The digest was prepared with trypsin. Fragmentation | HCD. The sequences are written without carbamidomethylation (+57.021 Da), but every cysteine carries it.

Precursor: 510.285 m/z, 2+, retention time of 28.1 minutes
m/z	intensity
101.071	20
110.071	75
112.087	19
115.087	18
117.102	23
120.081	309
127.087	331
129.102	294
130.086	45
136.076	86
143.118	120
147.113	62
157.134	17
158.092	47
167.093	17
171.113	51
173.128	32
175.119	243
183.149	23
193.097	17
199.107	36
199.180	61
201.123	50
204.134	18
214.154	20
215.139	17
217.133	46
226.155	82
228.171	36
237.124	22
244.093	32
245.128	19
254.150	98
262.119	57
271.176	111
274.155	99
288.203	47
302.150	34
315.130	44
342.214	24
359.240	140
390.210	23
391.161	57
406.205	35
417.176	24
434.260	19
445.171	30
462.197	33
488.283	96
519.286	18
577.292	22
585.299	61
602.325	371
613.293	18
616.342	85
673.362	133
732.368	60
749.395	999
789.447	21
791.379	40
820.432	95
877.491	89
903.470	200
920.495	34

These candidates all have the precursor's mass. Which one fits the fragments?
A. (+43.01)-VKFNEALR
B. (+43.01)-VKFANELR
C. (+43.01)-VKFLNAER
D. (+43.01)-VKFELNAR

Choose A, (+43.01)-VKFNEALR.

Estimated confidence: 0.99
Fragment matches: y1 175.119, y2 288.203, y3 359.240, y4 488.283, y5 602.325, y6 749.395, y7 877.491, b2 271.176, b6 732.368, y1-NH3 158.092, y3-NH3 342.214, y5-NH3 585.299, b2-NH3 254.150, a1 115.087, int NE 244.093, int FN 262.119, int NEA 315.130, int FNE 391.161, int FNEA 462.197, Imm-R-NH3 112.087, Imm-F 120.081